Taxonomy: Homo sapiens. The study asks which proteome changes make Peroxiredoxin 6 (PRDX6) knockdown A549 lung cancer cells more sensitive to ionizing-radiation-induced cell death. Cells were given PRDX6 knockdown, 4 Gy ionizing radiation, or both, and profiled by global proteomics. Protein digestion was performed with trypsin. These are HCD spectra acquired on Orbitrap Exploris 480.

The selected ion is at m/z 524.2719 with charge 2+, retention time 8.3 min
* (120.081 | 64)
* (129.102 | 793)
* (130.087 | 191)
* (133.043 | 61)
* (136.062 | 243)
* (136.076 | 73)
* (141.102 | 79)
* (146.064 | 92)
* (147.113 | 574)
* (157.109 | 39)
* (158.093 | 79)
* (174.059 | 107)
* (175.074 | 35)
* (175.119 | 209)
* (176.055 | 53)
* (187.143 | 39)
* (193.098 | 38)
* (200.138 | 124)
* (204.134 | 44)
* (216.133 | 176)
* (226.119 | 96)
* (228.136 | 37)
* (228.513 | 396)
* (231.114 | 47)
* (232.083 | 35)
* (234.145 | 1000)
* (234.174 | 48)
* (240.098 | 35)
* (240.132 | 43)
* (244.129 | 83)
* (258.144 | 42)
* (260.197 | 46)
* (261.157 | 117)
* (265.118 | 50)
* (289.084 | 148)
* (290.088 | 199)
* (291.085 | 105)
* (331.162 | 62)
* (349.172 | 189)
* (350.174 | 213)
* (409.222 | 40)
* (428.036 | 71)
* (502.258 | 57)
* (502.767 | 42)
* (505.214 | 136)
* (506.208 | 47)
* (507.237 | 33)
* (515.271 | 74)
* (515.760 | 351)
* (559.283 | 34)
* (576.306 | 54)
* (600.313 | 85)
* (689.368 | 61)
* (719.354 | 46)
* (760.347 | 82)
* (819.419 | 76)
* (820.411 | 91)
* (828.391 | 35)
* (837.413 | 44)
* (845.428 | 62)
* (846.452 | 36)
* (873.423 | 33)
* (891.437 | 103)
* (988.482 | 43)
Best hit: RATAAEC[Carbamidomethyl]LR [high]
Matched intensity: 17%
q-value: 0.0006
Organism: Homo sapiens
Residues the ladder does not order: A4-E6
What each peak is: {"precursor-NH3^2": 515.760, "y1": 175.119, "y8": 891.437, "y7": 820.411, "b6": 600.313, "b7": 760.347, "y1-NH3": 158.093, "precursor-H2O^2": 515.271, "a8": 845.428, "immonium C(cam)": 133.043, "y6": 719.354, "y1-H2O": 157.109, "b8": 873.423}